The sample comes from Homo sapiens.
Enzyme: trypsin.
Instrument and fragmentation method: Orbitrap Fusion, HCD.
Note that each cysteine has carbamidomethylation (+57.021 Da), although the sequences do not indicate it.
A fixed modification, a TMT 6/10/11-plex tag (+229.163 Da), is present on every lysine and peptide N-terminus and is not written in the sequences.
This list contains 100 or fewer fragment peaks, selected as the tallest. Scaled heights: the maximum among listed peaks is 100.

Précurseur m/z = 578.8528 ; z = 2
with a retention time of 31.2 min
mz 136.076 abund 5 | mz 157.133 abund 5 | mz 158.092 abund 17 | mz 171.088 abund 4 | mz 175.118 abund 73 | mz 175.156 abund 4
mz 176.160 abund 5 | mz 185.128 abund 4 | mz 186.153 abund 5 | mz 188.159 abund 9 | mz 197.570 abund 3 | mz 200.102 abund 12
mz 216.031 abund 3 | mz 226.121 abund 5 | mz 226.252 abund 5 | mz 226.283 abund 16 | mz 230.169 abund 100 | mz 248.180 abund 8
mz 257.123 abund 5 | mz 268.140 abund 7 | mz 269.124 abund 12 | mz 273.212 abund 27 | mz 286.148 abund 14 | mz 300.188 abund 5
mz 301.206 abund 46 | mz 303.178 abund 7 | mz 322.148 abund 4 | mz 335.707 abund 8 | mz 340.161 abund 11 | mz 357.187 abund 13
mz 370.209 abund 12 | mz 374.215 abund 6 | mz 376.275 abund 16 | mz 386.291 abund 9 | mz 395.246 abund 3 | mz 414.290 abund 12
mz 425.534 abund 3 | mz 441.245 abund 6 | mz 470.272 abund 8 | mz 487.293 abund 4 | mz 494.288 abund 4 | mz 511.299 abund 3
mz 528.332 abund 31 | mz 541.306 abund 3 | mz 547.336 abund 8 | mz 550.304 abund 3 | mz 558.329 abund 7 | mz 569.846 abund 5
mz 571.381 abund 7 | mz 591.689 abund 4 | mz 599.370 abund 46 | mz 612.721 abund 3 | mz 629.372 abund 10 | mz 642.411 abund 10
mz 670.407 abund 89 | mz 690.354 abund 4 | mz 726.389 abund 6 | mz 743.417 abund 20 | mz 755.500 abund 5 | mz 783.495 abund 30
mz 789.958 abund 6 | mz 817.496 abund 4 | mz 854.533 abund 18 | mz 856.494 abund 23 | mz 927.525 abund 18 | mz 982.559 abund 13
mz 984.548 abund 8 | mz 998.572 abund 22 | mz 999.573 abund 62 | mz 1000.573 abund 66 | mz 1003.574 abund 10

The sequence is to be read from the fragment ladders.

The precursor, m/z 578.8528 with charge state 2+, has neutral mass 1155.691 Da.

y series, C-terminal residue first, counted from water plus a proton (19.018):
y1 175.118: +156.100 = R
y2 303.178: +128.060 = Q
y3 374.215: +71.037 = A
y4 487.293: +113.078 = L/I
y5 558.329: +71.036 = A
y6 629.372: +71.043 = A
y7 743.417: +114.045 = N
y8 856.494: +113.077 = L/I
Last y ion to MH+: 300.20 = A with the terminal +229.16

In the b series, reading runs from the N-terminus and begins at a proton (1.007):
b1 301.206: +300.199 = A with the terminal +229.16
b2 414.290: +113.084 = L/I
b3 528.332: +114.042 = N
b4 599.370: +71.038 = A
b5 670.407: +71.037 = A
b6 783.495: +113.088 = L/I
b7 854.533: +71.038 = A
Last b -> MH+ - H2O (whole peptide): 284.15 = maybe Q + R; order not shown

It matches AINAALAQR, which is 1155.693 Da by calculation. These steps cannot tell L from I.

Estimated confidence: secure
Peak identities:
230.169	tag ion
670.407	b5
175.118	y1
599.370	b4
301.206	b1
528.332	b3
783.495	b6
273.212	a1
856.494	y8
743.417	y7
854.533	b7
158.092	y1-NH3
286.148	y2-NH3
357.187	y3-NH3
200.102	internal AQ
414.290	b2
370.209	internal INAA
629.372	y6
642.411	a5
386.291	a2
470.272	y4-NH3
558.329	y5
303.178	y2
726.389	y7-NH3
374.215	y3
257.123	internal NAA
157.133	internal AL-CO
569.846	precursor-H2O++
755.500	a6
487.293	y4
185.128	internal AL
511.299	b3-NH3
541.306	y5-NH3